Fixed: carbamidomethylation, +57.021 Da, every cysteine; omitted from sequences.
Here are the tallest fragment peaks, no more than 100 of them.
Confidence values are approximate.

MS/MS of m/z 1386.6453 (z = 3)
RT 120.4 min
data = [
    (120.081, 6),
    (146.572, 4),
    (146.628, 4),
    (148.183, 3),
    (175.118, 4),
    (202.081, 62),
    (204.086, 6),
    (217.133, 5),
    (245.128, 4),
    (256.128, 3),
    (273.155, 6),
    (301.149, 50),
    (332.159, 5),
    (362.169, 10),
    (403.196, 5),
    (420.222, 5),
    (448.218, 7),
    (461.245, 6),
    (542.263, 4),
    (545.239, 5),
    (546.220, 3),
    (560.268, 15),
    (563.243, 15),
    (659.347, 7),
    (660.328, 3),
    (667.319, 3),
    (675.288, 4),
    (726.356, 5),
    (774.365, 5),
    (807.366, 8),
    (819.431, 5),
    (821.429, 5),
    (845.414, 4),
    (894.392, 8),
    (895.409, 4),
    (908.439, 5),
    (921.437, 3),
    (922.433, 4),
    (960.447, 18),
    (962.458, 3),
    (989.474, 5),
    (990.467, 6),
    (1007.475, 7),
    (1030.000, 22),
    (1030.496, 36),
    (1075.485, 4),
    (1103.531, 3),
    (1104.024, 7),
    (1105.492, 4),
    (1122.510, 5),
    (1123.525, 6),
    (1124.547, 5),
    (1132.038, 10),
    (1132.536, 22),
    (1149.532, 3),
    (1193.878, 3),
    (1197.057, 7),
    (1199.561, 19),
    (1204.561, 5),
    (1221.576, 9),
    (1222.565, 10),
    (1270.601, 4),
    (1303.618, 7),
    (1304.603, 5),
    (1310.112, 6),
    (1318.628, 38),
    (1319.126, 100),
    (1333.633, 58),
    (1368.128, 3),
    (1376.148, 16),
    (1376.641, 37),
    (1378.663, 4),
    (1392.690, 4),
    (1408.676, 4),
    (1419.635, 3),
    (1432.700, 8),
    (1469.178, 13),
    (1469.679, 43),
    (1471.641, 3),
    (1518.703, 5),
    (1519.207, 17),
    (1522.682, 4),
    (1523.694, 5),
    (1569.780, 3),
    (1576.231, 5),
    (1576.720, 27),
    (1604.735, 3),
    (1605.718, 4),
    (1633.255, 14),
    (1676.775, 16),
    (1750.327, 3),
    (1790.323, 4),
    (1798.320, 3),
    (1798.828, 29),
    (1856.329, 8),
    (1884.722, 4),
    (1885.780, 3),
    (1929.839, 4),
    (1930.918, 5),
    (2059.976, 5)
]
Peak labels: 175.118 is y1, 461.245 is y4, 819.431 is y8, 1149.532 is y12, 1333.633 is y14, 667.319 is y14²⁺, 1432.700 is y15, 1569.780 is y16, 1030.000 is y21²⁺, 1103.531 is y22²⁺, 1132.038 is y23²⁺, 1318.628 is y26²⁺, 1376.148 is y27²⁺, 1469.178 is y28²⁺, 1518.703 is y29²⁺, 1576.231 is y30²⁺, 1798.320 is y34²⁺, 202.081 is b2, 301.149 is b3, 448.218 is b4, 563.243 is b5, 807.366 is b7, 894.392 is b8, 1007.475 is b9, 1122.510 is b10, 1221.576 is b11, 1522.682 is b13, 1605.718 is b30²⁺, 1132.536 is y12-NH3, 1123.525 is y23-NH3²⁺, 1310.112 is y26-NH3²⁺, 545.239 is b5-H2O, 546.220 is b5-NH3, 989.474 is b9-H2O, 990.467 is b9-NH3, 1105.492 is b10-NH3, 1204.561 is b11-NH3, 273.155 is a3, 420.222 is a4, 217.133 is PF-CO internal, 245.128 is PF internal, 332.159 is PFS internal, 362.169 is VFD internal, 560.268 is PFSLD internal, 120.081 is immonium F, 1030.496 is y21²⁺ M+1, 1104.024 is y22²⁺ M+1, 1319.126 is y26²⁺ M+1, 1376.641 is y27²⁺ M+1, 1469.679 is y28²⁺ M+1, 1519.207 is y29²⁺ M+1, 1523.694 is b13 M+1
Putative IDs:
1. SNVFDPFSLDVWDPFEGFPFSTGHVPSSGGESSAIANTR, probability 0.99
Modified residues: none
Elemental formula: C188H265N47O61
Calculated mass: 4156.9079 Da
Error: +1.5 ppm
Share of listed intensity explained: 71%
Backbone bonds with an ion: 22 of 38
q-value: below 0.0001
Neutral mass: 4156.914 Da
Order not shown by the fragments: S1-N2, P6-F7, P14-E16, P19-G23, P26-S27, S28-G30, S32-I35, A36-T38

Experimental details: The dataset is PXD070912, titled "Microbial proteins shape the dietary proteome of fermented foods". Sample conditions: material: tempeh; extract: SDS lysate, S-Trap tryptic peptides. Enzyme: trypsin. These are HCD spectra acquired on Orbitrap Exploris 480.